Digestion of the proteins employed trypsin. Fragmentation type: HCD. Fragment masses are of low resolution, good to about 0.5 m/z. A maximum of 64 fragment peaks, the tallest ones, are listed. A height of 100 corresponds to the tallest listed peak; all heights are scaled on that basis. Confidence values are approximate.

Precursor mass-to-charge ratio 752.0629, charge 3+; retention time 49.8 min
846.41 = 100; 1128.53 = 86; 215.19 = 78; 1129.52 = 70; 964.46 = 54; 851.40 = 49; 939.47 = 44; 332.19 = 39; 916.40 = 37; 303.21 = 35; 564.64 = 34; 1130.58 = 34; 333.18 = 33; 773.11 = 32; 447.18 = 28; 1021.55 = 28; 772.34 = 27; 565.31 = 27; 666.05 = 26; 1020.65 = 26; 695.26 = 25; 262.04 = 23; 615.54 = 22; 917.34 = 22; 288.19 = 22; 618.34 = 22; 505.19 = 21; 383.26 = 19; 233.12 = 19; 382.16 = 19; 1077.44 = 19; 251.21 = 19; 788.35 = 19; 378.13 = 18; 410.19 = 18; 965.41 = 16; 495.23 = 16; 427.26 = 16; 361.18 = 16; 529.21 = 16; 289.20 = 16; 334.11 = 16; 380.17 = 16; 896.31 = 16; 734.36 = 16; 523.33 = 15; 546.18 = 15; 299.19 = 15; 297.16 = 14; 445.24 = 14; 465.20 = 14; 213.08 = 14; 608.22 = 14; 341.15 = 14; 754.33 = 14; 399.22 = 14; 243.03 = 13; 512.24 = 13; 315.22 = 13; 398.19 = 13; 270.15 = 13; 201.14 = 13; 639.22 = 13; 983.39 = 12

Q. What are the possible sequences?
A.
1. TLYSVFGGVTTPDQGLLSDRK: 99%

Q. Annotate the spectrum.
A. 846.41: y16^2+, 1128.53: y10, 215.19: b2, 1129.52: y10 13C, 939.47: y18^2+, 916.40: y8, 303.21: y2, 564.64: y16^3+ or y10^2+, 447.18: b4-18, 772.34: y15^2+, 666.05: y12^2+, 1020.65: y19^2+, 615.54: y11^2+, 917.34: y8 13C, 618.34: y5, 505.19: y4, 1077.44: y20^2+, 788.35: y7, 378.13: b3, 465.20: b4

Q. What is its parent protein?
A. Penicillin-binding protein H (pbpH, Q796K8), residues 259 to 279.

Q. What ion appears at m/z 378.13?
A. m/z 378.13 is b3: the first 3 residues (TLY), charge 1+.